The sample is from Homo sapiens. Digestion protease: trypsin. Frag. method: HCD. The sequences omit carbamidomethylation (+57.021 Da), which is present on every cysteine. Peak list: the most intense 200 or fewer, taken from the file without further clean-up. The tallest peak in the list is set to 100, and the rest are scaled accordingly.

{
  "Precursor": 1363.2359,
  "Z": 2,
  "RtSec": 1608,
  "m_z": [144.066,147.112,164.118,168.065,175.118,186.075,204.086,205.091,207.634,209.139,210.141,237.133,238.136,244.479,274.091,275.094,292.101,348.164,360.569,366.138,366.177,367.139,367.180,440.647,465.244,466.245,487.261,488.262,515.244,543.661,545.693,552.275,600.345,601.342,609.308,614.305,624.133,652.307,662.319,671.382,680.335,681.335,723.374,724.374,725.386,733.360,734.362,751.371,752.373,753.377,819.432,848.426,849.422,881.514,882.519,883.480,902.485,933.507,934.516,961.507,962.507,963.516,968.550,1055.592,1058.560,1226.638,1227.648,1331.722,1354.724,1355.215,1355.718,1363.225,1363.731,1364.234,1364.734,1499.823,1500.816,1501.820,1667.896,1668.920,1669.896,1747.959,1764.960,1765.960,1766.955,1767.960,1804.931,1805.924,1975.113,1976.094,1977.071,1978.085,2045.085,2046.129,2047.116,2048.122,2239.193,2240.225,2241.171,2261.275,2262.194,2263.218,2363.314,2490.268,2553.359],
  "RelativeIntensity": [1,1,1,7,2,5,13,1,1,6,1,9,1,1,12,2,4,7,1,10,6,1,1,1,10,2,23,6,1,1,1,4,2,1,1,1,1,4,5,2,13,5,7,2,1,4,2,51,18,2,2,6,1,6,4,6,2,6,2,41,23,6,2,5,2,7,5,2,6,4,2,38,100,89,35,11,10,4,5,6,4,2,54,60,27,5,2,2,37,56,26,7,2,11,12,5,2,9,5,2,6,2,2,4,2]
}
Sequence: HVEVSQAPLPPAPAYLSSPLALPSQR (0.99)
Modified residues: none; Elemental formula: C124H197N33O36; Mass error: -1.0 ppm; Matched intensity: 79%; Bonds covered: 18 of 25; Protein match: NF-kappa-B essential modulator (IKBKG, Q9Y6K9); Residues: 360-385; Species: Homo sapiens; Neutral mass: 2724.457 Da; Order not shown by the fragments: H1-V2, P11-A12, P13-A14, Y15-L16, P19-L20, P23-Q25
Fragment assignments: y1 at 175.118, y4 at 487.261, y5 at 600.345, y6 at 671.382, y8 at 881.514, y9 at 968.550, y10 at 1055.592, y12 at 1331.722, y14 at 1499.823, y16 at 1667.896, y17 at 1764.960, y19 at 1975.113, y20 at 2046.129, b2 at 237.133, b3 at 366.177, b4 at 465.244, b5 at 552.275, b6 at 680.335, b7 at 751.371, b8 at 848.426, b9 at 961.507, b10 at 1058.560, b12 at 1226.638, b22 at 2239.193, b3-18 at 348.164, b6-18 at 662.319, b7-18 at 733.360, a2 at 209.139, a7 at 723.374, a9 at 933.507, precursor-17^2 at 1354.724, precursor^2 at 1363.225, a2+i at 210.141, b2+i at 238.136, b3+i at 367.180, b4+i at 466.245, y4+i at 488.262, b6+i at 681.335, a7+i at 724.374, b7-18+i at 734.362, b7+i at 752.373, b7+2i at 753.377, b8+i at 849.422, y8+i at 882.519, a9+i at 934.516, b9+i at 962.507, b9+2i at 963.516, b12+i at 1227.648, precursor-17^2+i at 1355.215, precursor-17^2+2i at 1355.718, precursor^2+i at 1363.731, precursor^2+2i at 1364.234, precursor^2+3i at 1364.734, y14+i at 1500.816, y14+2i at 1501.820, y17+i at 1765.960, y17+2i at 1766.955, y17+3i at 1767.960, y20+i at 2047.116, y20+2i at 2048.122